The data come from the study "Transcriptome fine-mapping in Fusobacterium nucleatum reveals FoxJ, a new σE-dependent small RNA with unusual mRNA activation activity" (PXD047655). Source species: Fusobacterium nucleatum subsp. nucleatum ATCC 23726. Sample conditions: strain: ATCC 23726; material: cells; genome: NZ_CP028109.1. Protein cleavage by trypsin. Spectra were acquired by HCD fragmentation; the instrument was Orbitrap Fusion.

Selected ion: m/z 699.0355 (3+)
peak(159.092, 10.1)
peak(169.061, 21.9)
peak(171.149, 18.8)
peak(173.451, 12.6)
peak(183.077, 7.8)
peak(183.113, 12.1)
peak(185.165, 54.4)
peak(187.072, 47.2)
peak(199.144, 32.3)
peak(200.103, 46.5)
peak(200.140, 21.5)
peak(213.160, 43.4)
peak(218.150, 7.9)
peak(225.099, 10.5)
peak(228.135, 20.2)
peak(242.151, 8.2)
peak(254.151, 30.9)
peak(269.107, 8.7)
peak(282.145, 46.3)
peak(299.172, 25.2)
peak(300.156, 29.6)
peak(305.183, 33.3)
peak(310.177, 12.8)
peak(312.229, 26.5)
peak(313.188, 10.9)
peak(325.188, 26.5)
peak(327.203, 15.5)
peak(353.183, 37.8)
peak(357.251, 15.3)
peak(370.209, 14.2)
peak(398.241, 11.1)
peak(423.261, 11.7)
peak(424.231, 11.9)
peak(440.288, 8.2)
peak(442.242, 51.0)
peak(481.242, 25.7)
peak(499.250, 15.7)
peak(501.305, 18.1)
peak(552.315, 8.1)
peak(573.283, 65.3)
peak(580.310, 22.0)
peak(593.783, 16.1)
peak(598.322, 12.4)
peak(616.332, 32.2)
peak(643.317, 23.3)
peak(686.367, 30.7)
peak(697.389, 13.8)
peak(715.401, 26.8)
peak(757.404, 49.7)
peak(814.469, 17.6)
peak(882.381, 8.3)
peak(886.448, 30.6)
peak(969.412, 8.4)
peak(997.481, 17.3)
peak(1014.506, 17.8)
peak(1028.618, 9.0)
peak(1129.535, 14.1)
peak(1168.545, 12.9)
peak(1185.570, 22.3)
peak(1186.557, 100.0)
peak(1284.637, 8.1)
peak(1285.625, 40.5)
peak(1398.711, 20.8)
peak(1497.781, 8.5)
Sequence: EGLAQVVLVGN[Deamidated]QEAIMHSAK
Match probability: 99%
Mods: deamidation on N11; Theoretical neutral mass: 2094.0779 Da; Precursor error: +3.2 ppm; Intensity explained: 80%; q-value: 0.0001; From protein: Phosphate acetyltransferase (pta, D5RD20); Species: Fusobacterium nucleatum; Measured neutral mass: 2094.085 Da; Residues whose order the peaks leave open: E1-G2, A4-Q5, A19-K20
What each peak is:
y11	1186.557
y5	573.283
internal VL-CO	185.165
y4	442.242
y7	757.404
b2	187.072
internal AQ	200.103
b3-H2O	282.145
internal VL	213.160
y12	1285.625
b4-H2O	353.183
y3	305.183
internal VV	199.144
y6	686.367
y8	886.448
b3	300.156
internal VVL	312.229
b5-H2O	481.242
internal AQV	299.172
y12++	643.317
b6-H2O	580.310
b2-H2O	169.061
y2-H2O	200.140
y13	1398.711
internal QV	228.135
internal VV-CO	171.149
y9	1014.506
y9-NH3	997.481
y11++	593.783
b5	499.250
internal QVV	327.203
internal GLAQ	370.209
y10	1129.535
b7	697.389
y11-H2O	1168.545
b6	598.322
y4-H2O	424.231
internal AQVV	398.241
internal LAQ	313.188
internal HS	225.099
internal MH	269.107
y14	1497.781
internal GLA	242.151
internal QVVL	440.288
y2	218.150